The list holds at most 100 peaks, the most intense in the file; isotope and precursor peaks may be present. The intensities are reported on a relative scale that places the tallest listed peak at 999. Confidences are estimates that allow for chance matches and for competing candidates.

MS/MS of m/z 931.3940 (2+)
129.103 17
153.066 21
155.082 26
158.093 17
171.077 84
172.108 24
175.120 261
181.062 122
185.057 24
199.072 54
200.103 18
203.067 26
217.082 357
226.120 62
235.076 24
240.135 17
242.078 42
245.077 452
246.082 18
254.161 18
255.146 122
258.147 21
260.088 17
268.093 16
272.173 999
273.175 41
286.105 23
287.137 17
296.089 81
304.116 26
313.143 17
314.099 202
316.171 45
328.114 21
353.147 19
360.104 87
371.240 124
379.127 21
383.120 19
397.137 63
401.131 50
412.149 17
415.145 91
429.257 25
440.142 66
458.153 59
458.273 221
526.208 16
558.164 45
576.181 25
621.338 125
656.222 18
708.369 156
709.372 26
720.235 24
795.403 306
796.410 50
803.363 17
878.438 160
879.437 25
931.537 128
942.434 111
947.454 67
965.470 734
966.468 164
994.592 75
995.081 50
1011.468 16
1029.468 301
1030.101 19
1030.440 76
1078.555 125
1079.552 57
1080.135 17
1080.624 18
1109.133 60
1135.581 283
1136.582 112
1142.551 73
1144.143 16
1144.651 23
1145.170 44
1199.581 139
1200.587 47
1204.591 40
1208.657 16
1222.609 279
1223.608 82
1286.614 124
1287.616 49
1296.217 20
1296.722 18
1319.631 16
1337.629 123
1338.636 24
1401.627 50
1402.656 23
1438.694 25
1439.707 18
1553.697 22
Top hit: DES(fo)TDSGLSM(ox)SSYSVPR (uncertain) or DEST(fo)DSGLSM(ox)SSYSVPR (outside chance)
Source protein: Transcriptional coactivator YAP1 (YAP1, P46937) | Location: 395-411 | Species: Homo sapiens | Measured neutral mass: 1860.773 Da
Peak labels (first sequence): 175.120 [y1], 272.173 [y2], 371.240 [y3], 458.273 [y4], 621.338 [y5], 708.369 [y6], 795.403 [y7], 942.434 [y8], 1029.468 [y9], 1142.551 [y10], 1199.581 [y11], 1286.614 [y12], 1401.627 [y13], 245.077 [b2], 360.104 [b3], 576.181 [b5], 720.235 [b7], 158.093 [y1-NH3], 254.161 [y2-H2O], 255.146 [y2-NH3], 878.438 [y8-CH4SO], 965.470 [y9-CH4SO], 1011.468 [y9-H2O], 1078.555 [y10-CH4SO], 1135.581 [y11-CH4SO], 1222.609 [y12-CH4SO], 1337.629 [y13-CH4SO], 1438.694 [y14-CH4SO], 558.164 [b5-H2O], 217.082 [a2], 185.057 [internal DS-H2O], 203.067 [internal DS], 235.076 [internal SM(ox)], 240.135 [internal SGL-H2O], 242.078 [internal DSG-H2O], 258.147 [internal SGL], 260.088 [internal DSG], 286.105 [internal TDS-H2O], 304.116 [internal TDS], 246.082 [b2 isotope], 273.175 [y2 isotope], 709.372 [y6 isotope], 796.410 [y7 isotope], 879.437 [y8-CH4SO isotope], 966.468 [y9-CH4SO isotope], 1079.552 [y10-CH4SO isotope], 1136.582 [y11-CH4SO isotope], 1200.587 [y11 isotope], 1223.608 [y12-CH4SO isotope], 1287.616 [y12 isotope], 1338.636 [y13-CH4SO isotope], 1439.707 [y14-CH4SO isotope]

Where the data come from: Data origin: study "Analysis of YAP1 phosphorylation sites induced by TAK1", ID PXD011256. The sample under study is from Homo sapiens. The protein sample was treated with trypsin for digestion. The instrument in this experiment was LTQ Orbitrap Elite; ions were fragmented by HCD.